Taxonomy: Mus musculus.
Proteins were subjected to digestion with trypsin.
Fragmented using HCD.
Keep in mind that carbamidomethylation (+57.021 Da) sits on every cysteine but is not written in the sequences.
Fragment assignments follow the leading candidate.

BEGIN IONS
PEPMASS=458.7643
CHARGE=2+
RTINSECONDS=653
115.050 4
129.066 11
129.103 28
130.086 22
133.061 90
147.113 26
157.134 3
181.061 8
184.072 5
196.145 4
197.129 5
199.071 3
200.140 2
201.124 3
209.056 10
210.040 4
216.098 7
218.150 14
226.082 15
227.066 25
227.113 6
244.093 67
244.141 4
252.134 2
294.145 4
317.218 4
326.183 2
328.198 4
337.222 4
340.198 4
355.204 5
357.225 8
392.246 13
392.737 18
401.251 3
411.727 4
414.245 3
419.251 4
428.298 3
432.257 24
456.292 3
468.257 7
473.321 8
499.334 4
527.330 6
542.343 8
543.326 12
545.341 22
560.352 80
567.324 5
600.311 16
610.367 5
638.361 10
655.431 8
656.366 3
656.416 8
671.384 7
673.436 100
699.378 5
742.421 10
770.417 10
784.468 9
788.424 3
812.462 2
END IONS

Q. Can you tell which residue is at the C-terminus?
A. Residue: lysine (K).

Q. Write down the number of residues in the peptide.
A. Its length is 8 residues.

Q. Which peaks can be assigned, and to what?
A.
| m/z | ion |
|---|---|
| 147.113 | y1 +K |
| 218.150 | y2 +A |
| 317.218 | y3 +V |
| 473.321 | y4 +R |
| 560.352 | y5 +S |
| 673.436 | y6 +I |
| 337.222 | y6++ |
| 401.251 | y7++ +Q |
| 244.093 | b2 +DQ |
| 600.311 | b5 +ISR |
| 699.378 | b6 +V |
| 770.417 | b7 +A |
| 129.103 | y1-H2O |
| 130.086 | y1-NH3 |
| 200.140 | y2-H2O |
| 201.124 | y2-NH3 |
| 456.292 | y4-NH3 |
| 542.343 | y5-H2O |
| 543.326 | y5-NH3 |
| 655.431 | y6-H2O |
| 656.416 | y6-NH3 |
| 784.468 | y7-NH3 |
| 392.246 | y7-H2O++ |
| 392.737 | y7-NH3++ |
| 226.082 | b2-H2O |
| 227.066 | b2-NH3 |
| 216.098 | a2 |
| 671.384 | a6 |
| 742.421 | a7 |
| 244.141 | int SR |
| 357.225 | int ISR |
| 414.245 | int SRVA |

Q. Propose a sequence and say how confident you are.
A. DQISRVAK
Estimated probability: 99%